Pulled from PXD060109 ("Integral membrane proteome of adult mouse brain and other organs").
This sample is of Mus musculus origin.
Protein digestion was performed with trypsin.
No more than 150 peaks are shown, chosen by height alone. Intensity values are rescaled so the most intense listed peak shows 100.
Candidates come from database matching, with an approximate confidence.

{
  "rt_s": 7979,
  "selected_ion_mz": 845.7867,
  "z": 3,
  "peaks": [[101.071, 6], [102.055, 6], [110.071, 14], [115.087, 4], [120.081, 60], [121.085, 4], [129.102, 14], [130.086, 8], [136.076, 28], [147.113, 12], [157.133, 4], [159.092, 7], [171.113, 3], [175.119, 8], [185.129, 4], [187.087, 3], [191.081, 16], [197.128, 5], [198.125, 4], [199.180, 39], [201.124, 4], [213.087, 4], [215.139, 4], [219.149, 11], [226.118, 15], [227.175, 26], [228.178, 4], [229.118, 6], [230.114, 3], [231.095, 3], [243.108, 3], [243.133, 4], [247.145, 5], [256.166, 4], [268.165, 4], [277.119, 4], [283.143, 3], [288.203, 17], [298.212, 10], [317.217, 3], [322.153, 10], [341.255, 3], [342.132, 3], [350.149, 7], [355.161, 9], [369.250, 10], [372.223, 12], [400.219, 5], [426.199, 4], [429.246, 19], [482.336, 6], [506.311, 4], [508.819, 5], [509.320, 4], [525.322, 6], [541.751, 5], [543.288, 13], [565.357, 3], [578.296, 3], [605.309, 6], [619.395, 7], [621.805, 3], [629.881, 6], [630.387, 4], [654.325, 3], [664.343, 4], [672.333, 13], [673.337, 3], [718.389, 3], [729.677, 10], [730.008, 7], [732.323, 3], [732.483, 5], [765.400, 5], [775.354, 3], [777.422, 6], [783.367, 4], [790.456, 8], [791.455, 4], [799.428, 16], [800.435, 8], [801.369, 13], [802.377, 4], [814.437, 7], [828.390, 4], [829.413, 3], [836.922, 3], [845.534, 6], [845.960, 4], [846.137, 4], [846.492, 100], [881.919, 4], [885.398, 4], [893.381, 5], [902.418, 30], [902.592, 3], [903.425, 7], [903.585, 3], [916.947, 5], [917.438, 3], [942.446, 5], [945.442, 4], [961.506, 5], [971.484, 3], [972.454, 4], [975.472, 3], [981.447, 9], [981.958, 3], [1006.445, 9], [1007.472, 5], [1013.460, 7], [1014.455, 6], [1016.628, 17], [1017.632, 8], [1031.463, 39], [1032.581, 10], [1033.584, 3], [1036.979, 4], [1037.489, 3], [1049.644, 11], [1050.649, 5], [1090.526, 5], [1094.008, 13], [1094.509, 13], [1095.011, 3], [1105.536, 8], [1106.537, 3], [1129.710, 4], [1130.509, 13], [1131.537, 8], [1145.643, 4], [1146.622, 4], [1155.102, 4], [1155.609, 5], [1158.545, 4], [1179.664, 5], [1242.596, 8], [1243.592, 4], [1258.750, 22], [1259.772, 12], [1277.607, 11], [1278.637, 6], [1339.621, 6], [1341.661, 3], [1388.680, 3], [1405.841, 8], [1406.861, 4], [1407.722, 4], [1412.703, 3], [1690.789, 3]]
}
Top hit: ILAAILHLGNIEFVETEENGPQK, probability 99%
Calculated monoisotopic mass: 2534.3381 Da; Error: +0.1 ppm; Share of listed intensity explained: 49%; Source protein: Unconventional myosin-Ig (Myo1g, Q5SUA5); Protein positions: 281-303; Organism: Mus musculus; Observed mass: 2534.338 Da
Assigned peaks:
101.071 immonium Q
102.055 immonium E
110.071 immonium H
120.081 immonium F
121.085 immonium F iso1
129.102 y1-H2O+
130.086 y1-NH3+
147.113 y1+
157.133 int. LA-CO
171.113 int. LG
185.129 int. LA
198.125 int. PQ-CO
199.180 a2+
201.124 int. VE-CO
213.087 int. ET-H2O
215.139 int. IE-CO
219.149 int. FV-CO
226.118 int. PQ
227.175 b2+
228.178 b2+ iso1
229.118 int. VE
231.095 int. ET
243.133 int. IE
247.145 int. FV
256.166 int. LAA
277.119 int. EF
283.143 int. GPQ
298.212 b3+
341.255 a4+
369.250 b4+
372.223 y3+
429.246 y4+
482.336 b5+
508.819 b10++
509.320 b10++ iso1
543.288 y5+
565.357 b11++
629.881 b12++
630.387 b12++ iso1
654.325 y6-H2O+
672.333 y6+
673.337 y6+ iso1
732.483 b7+
783.367 y7-H2O+
801.369 y7+
802.377 y7+ iso1
885.398 y8-NH3+
902.418 y8+
902.592 b9+
903.425 y8+ iso1
1013.460 y9-H2O+
1014.455 y9-H2O+ iso1
1016.628 b10+
1017.632 b10+ iso1
1031.463 y9+
1129.710 b11+
1155.102 y21++
1155.609 y21++ iso1
1258.750 b12+
1277.607 y11+
1405.841 b13+
1690.789 y15+
Probably co-isolated: YWPQEAGEYAVHVLC[Carbamidomethyl]NSEDIR (3+, m/z 846.06): y1+ 175.119, y2+ 288.203, b2+ 350.149, y7+ 893.381, y9+ 1105.536, y10+ 1242.596, y11+ 1341.661, y12+ 1412.703